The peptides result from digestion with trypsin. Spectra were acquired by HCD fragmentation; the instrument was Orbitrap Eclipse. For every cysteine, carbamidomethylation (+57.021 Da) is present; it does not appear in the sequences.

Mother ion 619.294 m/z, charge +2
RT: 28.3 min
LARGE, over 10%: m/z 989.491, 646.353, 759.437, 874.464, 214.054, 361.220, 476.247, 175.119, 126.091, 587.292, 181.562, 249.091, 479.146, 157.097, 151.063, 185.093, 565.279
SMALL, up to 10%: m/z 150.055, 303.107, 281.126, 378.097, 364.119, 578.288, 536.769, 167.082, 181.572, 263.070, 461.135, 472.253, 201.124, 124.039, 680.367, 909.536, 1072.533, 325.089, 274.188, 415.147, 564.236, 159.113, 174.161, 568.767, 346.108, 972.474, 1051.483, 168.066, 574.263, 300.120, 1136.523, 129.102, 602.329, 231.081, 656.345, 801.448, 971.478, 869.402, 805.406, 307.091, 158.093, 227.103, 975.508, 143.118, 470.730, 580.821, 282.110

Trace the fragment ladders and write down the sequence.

At charge 2+, a precursor m/z of 619.294 gives a neutral mass of 1236.573 Da.

Take water plus a proton (19.018) as the start and read the y series from the C-terminus:
y1 175.119: +156.101 = R
y2 274.188: +99.069 = V
y3 361.220: +87.032 = S
y4 476.247: +115.027 = D
y ion 646.353: +170.106 = a gap that could be A + V, or G + L/I
y ion 759.437: +113.084 = L/I
y ion 874.464: +115.027 = D
y ion 989.491: +115.027 = D
y ion 1136.523: +147.032 = M(+15.99)
Beyond the last y ion, up to the whole peptide (MH+): 101.06 = T

The b-ion series, read from the N-terminus, with a start of 1.007 (one proton):
b2 249.091: +248.084 = a gap that could be M(+15.99) + T
b3 364.119: +115.028 = D
b4 479.146: +115.027 = D

Putting the steps together: TM(ox)DDL[gap 170.106]DSVR. This is not a full sequence. Leu and Ile weigh the same, so both are written L.

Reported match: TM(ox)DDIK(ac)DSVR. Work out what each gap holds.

170.106 Da is K(ac), whose residues add up to 170.106.
Its calculated mass is 1236.566 Da, and the precursor gives 1236.573.

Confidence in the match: 99%
Identified fragments: y1 +R 175.119, y2 +V 274.188, y3 +S 361.220, y4 +D 476.247, y5 +K(ac) 646.353, y6 +I 759.437, y7 +D 874.464, y8 +D 989.491, y9 +M(ox) 1136.523, y9++ 568.767, b2 +TM(ox) 249.091, b3 +D 364.119, b4 +D 479.146, y1-NH3 158.093, y8-H2O 971.478, y8-NH3 972.474, y9-CH4SO 1072.533, y9-CH4SO++ 536.769, b2-CH4SO 185.093, b2-H2O 231.081, b3-CH4SO 300.120, b3-H2O 346.108, b4-CH4SO 415.147, b4-H2O 461.135, parent-CH4SO++ 587.292, int. M(ox)D 263.070, int. M(ox)DD 378.097, immonium K(ac)-NH3 126.091, immonium K(ac) 143.118